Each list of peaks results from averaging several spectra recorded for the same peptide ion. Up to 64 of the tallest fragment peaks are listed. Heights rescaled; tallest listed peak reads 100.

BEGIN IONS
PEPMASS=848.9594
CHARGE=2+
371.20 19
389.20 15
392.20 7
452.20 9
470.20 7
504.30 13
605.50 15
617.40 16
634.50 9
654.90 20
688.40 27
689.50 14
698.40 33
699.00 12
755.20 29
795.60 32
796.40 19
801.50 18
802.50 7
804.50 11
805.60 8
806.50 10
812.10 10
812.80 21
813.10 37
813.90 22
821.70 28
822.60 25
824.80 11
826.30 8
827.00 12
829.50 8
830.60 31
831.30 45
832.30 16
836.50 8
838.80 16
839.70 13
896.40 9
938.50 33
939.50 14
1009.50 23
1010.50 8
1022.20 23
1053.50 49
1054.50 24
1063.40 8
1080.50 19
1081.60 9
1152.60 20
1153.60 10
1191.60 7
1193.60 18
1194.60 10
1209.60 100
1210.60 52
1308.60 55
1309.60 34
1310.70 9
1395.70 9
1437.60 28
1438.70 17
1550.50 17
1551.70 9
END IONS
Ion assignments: y4 = 504.30, y5 = 617.40, y6 = 688.40, y7 = 801.50, y8 = 938.50, y9 = 1053.50, y10 = 1152.60, y11 = 1209.60, y11^2+ = 605.50, y13 = 1395.70, y13^2+ = 698.40, b9 = 896.40, b10 = 1009.50, b11 = 1080.50, b12 = 1193.60, b14 = 1437.60, y11-H2O = 1191.60, b5-H2O = 470.20, b11-NH3 = 1063.40, y3-H2O or b4-H2O = 371.20, y3 or b4 = 389.20, y12^2+ or b13^2+ = 654.90, y12 or b13 = 1308.60, y6 M+1 = 689.50, y7 M+1 = 802.50, y8 M+1 = 939.50, b10 M+1 = 1010.50, y9 M+1 = 1054.50, b11 M+1 = 1081.60, y10 M+1 = 1153.60, b12 M+1 = 1194.60, y11 M+1 = 1210.60, b14 M+1 = 1438.70
Candidate: STLSVGVDHLALDEIK (confident, 99%)
Formula: C74H125N19O26
Theoretical neutral mass: 1695.9043 Da
Order not fixed by the main ion series: S1-L3, S4-V5, D13-E14, I15-K16

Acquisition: The sample comes from Rattus norvegicus. Precursor fragmentation: CID. Low-resolution MS/MS; allow 0.5 m/z on fragment masses.